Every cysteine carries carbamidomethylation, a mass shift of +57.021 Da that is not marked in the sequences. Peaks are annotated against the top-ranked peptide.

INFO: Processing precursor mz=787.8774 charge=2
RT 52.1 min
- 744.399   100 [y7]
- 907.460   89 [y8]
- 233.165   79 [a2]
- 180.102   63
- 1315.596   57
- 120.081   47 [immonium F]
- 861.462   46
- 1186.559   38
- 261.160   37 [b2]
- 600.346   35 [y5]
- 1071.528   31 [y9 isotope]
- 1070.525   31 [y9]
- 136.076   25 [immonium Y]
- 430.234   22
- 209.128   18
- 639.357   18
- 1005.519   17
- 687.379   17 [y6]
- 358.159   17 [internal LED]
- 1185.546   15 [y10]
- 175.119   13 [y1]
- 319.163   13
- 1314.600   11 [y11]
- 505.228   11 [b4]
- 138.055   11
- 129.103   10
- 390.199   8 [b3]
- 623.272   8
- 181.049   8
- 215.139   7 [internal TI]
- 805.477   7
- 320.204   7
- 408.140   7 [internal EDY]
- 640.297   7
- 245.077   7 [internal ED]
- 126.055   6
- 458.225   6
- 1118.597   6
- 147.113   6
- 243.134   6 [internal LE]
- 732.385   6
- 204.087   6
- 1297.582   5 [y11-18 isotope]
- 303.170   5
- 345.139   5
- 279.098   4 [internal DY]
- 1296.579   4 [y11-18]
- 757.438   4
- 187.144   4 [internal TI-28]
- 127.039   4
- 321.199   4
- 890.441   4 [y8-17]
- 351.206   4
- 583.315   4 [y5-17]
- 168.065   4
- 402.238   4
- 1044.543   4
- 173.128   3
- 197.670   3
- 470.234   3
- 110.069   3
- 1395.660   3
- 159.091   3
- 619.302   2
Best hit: FLEDYYGSPNTIR
Est. probability: 99%
Alternative assignments: none
Explained intensity: 58%
Bonds covered: 8 of 12
Protein's organism: Sordaria macrospora
Measured neutral mass: 1573.740 Da

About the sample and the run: The sample derives from Sordaria macrospora. The sample: strain: R19027 (wild type); genotype: wild type; genome: PRJNA391581; material: mycelium; time: 7 days; medium: BMM liquid medium; method: trypsin digestion, pH 8. Proteins were cut into peptides with trypsin.